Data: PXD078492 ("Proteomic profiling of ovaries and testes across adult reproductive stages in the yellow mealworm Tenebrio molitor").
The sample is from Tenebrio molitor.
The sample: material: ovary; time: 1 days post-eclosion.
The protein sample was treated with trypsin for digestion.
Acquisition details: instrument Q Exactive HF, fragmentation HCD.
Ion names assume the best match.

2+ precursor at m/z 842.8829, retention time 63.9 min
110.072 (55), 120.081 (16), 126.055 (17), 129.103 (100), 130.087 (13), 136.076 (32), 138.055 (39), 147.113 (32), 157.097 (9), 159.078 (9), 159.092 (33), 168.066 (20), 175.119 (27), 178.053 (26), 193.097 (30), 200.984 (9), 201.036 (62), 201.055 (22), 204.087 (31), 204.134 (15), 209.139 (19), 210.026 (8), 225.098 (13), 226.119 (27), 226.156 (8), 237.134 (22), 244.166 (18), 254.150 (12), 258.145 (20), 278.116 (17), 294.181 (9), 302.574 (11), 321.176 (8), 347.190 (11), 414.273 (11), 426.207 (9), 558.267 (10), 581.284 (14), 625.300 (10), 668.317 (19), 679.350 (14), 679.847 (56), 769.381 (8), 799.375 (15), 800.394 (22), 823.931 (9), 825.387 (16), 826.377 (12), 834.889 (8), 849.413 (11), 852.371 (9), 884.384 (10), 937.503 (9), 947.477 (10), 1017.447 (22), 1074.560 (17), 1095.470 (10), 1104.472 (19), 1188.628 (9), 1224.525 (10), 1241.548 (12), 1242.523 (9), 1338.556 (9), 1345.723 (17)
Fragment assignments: y3+ at 347.190; y9+ at 1017.447; y10+ at 1104.472; y11+ at 1241.548; b1+ at 157.097; b2+ at 258.145; b4+ at 581.284; b5+ at 668.317; b9+ at 1095.470; b10+ at 1224.525; b11+ at 1338.556; b3-H2O+ at 426.207; a1+ at 129.103; imm. H at 110.072; imm. W at 159.092
Likeliest peptide: (+43.01)-LTWHSPTNDENKAE
Certainty: high
Calculated mass: 1683.7489 Da; Intensity explained: 29%; Backbone bonds with an ion: 8 of 13; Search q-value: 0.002; From protein: Chromo domain-containing protein (GEV33_008846, A0A8J6HGG3); Protein positions: 162-175; Species: Tenebrio molitor; Precursor neutral mass: 1683.751 Da